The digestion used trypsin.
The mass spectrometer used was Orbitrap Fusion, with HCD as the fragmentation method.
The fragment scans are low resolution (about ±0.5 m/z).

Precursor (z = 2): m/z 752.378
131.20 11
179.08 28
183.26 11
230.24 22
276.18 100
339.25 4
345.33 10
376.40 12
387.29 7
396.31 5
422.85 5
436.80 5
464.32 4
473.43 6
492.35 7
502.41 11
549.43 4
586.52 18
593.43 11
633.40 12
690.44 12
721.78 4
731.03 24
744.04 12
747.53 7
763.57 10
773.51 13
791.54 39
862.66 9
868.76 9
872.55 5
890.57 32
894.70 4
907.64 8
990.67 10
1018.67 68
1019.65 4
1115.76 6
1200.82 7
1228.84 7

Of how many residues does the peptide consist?
Residue count: 12.

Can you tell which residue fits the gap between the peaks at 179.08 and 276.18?
The gap comes to 97.10. The residue that fits is proline (P), residue mass 97.05.

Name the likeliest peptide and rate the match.
[+229.1629]-GSQMGTVQPIPC[+57.0215]
Assignment confidence: 0.99
Lower-ranked matches: nothing close

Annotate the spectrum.
179.08 = y1; 276.18 = y2; 502.41 = b3; 633.40 = b4; 690.44 = b5; 763.57 = a6; 773.51 = b6-18; 791.54 = b6; 862.66 = a7; 872.55 = b7-18; 890.57 = b7; 990.67 = a8; 1018.67 = b8; 1019.65 = b8 13C; 1115.76 = b9; 1228.84 = b10

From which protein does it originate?
Constitutive coactivator of PPAR-gamma-like protein 1 (FAM120A, Q9NZB2), residues 520 to 531.